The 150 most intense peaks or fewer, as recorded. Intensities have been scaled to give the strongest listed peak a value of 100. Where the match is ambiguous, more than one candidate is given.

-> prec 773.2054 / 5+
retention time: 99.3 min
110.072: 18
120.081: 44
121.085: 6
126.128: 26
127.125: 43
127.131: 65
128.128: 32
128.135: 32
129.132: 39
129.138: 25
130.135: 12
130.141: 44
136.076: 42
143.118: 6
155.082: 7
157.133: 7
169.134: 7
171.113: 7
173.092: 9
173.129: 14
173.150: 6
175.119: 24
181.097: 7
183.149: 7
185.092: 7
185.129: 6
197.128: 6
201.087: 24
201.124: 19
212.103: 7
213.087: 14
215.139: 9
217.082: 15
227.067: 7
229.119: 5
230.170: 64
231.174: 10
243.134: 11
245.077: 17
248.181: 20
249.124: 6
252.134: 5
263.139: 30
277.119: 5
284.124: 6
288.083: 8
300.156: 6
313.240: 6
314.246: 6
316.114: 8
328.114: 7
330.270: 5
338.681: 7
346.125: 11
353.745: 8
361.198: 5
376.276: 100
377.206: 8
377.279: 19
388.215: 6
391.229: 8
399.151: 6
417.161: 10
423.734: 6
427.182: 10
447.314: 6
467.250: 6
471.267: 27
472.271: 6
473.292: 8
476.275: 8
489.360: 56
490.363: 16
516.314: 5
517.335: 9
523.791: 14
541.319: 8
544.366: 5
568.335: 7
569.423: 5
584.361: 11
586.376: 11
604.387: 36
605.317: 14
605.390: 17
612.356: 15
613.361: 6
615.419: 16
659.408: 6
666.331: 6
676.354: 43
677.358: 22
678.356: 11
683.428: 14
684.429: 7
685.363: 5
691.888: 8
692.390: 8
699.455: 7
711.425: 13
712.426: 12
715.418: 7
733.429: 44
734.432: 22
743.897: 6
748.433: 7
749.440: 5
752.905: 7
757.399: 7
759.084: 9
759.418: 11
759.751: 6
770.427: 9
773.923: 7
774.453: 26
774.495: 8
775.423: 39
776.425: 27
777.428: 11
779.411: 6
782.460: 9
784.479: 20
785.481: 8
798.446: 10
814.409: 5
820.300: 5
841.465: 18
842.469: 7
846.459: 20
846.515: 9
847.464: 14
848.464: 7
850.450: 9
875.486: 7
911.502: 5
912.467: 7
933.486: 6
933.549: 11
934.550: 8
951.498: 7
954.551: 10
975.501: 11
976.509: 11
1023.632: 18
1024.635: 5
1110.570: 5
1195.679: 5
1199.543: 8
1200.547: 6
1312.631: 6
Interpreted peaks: y1 (376.276) | y2 (489.360) | y3 (604.387) | y4 (733.429) | y5 (846.515) | y6 (933.549) | b1 (377.206) | b2 (476.275) | b3 (605.317) | b4 (676.354) | b5 (775.423) | b6 (846.459) | b7 (975.501) | y3-H2O (586.376) | y4-H2O (715.418) | b3-CH4SO (541.319) | b4-CH4SO (612.356) | b5-CH4SO (711.425) | b6-CH4SO (782.460) | b7-CH4SO (911.502) | int. DGD (288.083) | int. VEA (300.156) | int. DEA (316.114) | int. ETD-H2O (328.114) | int. ETD (346.125) | int. AETD (417.161) | int. LDK(+229.16)Y (749.440) | immonium F (120.081) | immonium Y (136.076) | whole tag (230.170) | reporter (126.128) | reporter (127.125) | reporter (127.131) | reporter (128.128) | reporter (128.135) | reporter (129.132) | reporter (129.138) | reporter (130.135) | reporter (130.141) | immonium F iso1 (121.085) | whole tag iso1 (231.174) | y1 iso1 (377.279) | y2 iso1 (490.363) | y3 iso1 (605.390) | b4-CH4SO iso1 (613.361) | b4 iso1 (677.358) | b4 iso2 (678.356) | b5-CH4SO iso1 (712.426) | y4 iso1 (734.432) | b5 iso1 (776.425) | b5 iso2 (777.428) | b6 iso1 (847.464) | b6 iso2 (848.464) | y6 iso1 (934.550) | b7 iso1 (976.509)
First choice: (+229.16)-M(+15.99)VEAVAETDEALLDK(+229.16)YFEDGDLSIEDIK(+229.16) - 0.90
Modified residues: a TMT 6/10/11-plex tag on the N-terminus, oxidation on M1, a TMT 6/10/11-plex tag on K15 and a TMT 6/10/11-plex tag on K28 | Theoretical neutral mass: 3860.9738 Da | Precursor mass error: +4.4 ppm | Share of listed intensity explained: 58% | Backbone bonds with an ion: 13 of 27 | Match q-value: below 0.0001 | Protein match: Elongation factor G (fusA, Q31PV4) | Species: Synechococcus elongatus | Neutral mass: 3860.991 Da | Residues whose order the peaks leave open: T8-L22

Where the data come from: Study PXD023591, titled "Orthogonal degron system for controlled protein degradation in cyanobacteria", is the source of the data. Sample origin: Synechococcus elongatus PCC 7942 = FACHB-805. Sample conditions: strain: PCC 7942; method: TMT labelling, nanoLC-MS/MS Q Exactive HF-X, HCD DDA; mixed conditions: uninduced, 2 h induced, 4 h induced degron system (3 replicates each). Proteolysis was carried out with trypsin.